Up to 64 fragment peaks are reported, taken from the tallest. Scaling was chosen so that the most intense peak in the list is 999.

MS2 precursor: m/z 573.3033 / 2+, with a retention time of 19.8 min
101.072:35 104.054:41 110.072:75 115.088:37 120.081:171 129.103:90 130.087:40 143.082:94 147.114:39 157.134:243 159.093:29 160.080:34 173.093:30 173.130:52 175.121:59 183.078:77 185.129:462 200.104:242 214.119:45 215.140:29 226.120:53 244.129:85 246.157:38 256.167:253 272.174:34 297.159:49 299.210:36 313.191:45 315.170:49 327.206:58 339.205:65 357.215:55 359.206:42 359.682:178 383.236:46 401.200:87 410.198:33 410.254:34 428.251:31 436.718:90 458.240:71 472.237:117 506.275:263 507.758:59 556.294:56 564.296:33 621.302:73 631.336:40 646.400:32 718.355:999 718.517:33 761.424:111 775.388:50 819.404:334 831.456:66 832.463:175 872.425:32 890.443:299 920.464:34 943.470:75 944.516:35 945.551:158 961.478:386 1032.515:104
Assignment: LAAATPDFSPR
Posterior probability: 99%
Elemental formula: C51H80N14O16
Theoretical neutral mass: 1144.5877 Da
Error: +3.8 ppm
Cleavages seen: 10 of 10
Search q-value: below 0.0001
Protein match: Molecular chaperone DnaJ (C3Y92_06820, A0A4V0YQN9)
Position in protein: 330-340
Residues the ladder does not order: none
Fragment annotation:
718.355: y6
185.129: b2
961.478: y9
819.404: y7
890.443: y8
506.275: y4
256.167: b3
157.134: a2
359.682: y6++
120.081: immonium F
472.237: y9-H2O++
1032.515: y10
143.082: internal AA
436.718: y8-H2O++
401.200: y7-H2O++
244.129: internal AAT
943.470: y9-H2O
621.302: y5
175.121: y1
507.758: y10-H2O++
327.206: b4
226.120: internal AAT-H2O
315.170: internal AAAT
214.119: internal AAA
359.206: y3
115.088: internal AA-CO
299.210: a4
272.174: y2
564.296: precursor-H2O++
872.425: y8-H2O
428.251: b5
173.093: internal AT

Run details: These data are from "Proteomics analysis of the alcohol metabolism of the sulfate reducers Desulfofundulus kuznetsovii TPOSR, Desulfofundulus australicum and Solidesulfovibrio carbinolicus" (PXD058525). The sample: material: cells; genotype: wild type; treatment: electron donor: ethanol; dose: 20 mM; medium: sulfate basal medium with cobalt and vitamin B12; time: mid-exponential phase. Peptides were produced with trypsin as the protease. Tandem mass spectra were obtained on Orbitrap Exploris 480 by means of HCD fragmentation.